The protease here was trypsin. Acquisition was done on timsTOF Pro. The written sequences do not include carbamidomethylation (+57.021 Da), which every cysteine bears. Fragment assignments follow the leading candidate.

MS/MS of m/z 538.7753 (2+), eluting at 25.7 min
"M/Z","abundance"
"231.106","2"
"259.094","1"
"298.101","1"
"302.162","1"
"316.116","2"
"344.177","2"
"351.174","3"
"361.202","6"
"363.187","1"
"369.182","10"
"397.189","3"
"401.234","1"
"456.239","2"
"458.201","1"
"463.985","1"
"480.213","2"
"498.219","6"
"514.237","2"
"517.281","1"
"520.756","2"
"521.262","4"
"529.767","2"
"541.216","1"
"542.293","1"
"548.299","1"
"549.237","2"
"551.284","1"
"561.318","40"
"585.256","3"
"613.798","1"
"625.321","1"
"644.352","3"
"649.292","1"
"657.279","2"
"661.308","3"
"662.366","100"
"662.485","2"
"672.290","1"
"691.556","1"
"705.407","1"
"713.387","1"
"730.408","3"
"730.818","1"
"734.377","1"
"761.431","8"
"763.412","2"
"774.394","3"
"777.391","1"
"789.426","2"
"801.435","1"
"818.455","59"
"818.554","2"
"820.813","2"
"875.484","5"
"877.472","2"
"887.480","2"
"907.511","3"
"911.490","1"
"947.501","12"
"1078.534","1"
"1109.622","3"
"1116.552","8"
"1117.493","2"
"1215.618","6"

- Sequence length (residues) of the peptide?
  It has 9 residues.

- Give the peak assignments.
  - 259.094: b2
- 316.116: b3
- 344.177: y2-NH3
- 361.202: y2
- 498.219: b5-H2O
- 529.767: precursor-H2O++
- 561.318: y4
- 585.256: b6-H2O
- 644.352: y5-H2O
- 662.366: y5
- 761.431: y6
- 801.435: y7-NH3
- 818.455: y7
- 947.501: y8

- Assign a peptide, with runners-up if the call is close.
  EQ(+0.98)GVTSLWR
Est. probability: 99%

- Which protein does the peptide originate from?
  ADP/ATP translocase (AM587_10010352, W2IDF1), residues 78 to 86 (other genes whose proteins hold it: 1).

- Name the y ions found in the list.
  y2, y4, y5, y6, y7 and y8.